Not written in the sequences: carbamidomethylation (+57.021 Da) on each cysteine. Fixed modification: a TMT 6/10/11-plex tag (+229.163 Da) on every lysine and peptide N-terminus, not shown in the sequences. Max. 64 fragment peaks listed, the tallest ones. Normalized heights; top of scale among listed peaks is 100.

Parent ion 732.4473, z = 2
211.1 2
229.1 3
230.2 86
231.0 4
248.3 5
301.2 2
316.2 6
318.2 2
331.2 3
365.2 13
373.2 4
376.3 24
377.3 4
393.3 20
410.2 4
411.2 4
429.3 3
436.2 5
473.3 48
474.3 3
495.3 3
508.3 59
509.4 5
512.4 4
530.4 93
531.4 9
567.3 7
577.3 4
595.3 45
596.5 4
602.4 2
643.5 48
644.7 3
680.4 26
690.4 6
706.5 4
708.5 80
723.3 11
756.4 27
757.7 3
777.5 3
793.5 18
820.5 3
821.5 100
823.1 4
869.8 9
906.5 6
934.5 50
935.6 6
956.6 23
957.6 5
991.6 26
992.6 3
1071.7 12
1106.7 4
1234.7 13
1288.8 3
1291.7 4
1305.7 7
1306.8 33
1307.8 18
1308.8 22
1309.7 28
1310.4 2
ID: YDSLLLGPK - near certain, 99%
Chemical formula: C63[13C]8H116N12[15N]2O18 | Calculated mass: 1462.8801 Da | Error: -0.0 ppm | Bonds covered: 8 of 8 | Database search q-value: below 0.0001 | Measured neutral mass: 1462.880 Da
Assignments: 821.5 -> b5, 530.4 -> y3, 708.5 -> b4, 508.3 -> b2, 934.5 -> b6, 473.3 -> y2, 643.5 -> y4, 595.3 -> b3, 756.4 -> y5, 680.4 -> a4, 991.6 -> b7, 376.3 -> y1, 956.6 -> y7, 393.3 -> b1, 793.5 -> a5, 365.2 -> a1, 1071.7 -> y8, 723.3 -> p-H2O^2+, 531.4 -> y3 M+1, 869.8 -> y6, 567.3 -> a3, 906.5 -> a6, 935.6 -> b6 M+1, 690.4 -> b4-H2O, 509.4 -> b2 M+1, 957.6 -> y7 M+1, 577.3 -> b3-H2O, 596.5 -> b3 M+1, 512.4 -> y3-H2O, 377.3 -> y1 M+1, 644.7 -> y4 M+1, 992.6 -> b7 M+1, 474.3 -> y2 M+1

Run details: Source organism: Mus musculus. Digestion protease: trypsin. Recorded on Orbitrap Eclipse. The fragment scans are low resolution (about ±0.5 m/z).